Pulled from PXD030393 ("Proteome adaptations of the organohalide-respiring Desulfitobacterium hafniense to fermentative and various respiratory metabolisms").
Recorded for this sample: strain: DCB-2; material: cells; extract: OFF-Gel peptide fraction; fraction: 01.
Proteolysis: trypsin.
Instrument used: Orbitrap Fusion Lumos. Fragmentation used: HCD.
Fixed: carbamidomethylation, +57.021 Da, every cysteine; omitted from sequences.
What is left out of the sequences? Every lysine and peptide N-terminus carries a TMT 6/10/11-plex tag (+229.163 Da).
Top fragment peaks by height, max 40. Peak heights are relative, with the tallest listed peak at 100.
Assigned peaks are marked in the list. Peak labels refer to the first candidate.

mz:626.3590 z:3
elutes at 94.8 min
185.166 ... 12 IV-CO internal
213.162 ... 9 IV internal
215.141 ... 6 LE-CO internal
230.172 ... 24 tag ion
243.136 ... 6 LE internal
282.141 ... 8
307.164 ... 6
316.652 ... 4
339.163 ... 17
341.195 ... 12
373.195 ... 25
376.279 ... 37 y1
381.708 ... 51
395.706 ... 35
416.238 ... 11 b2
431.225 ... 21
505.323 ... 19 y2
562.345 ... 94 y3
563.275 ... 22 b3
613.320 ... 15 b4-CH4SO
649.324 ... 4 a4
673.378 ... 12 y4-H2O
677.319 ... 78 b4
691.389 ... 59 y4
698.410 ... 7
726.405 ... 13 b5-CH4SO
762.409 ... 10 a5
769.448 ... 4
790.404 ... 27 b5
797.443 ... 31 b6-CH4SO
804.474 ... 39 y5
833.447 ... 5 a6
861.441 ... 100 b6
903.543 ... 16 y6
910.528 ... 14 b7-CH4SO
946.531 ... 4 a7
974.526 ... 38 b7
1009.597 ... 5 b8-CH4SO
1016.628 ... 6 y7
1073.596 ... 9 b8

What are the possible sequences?
EGM(+15.99)NIAIVLEGEK
Certainty: 99%

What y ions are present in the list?
y1, y2, y3, y4, y5, y6 and y7.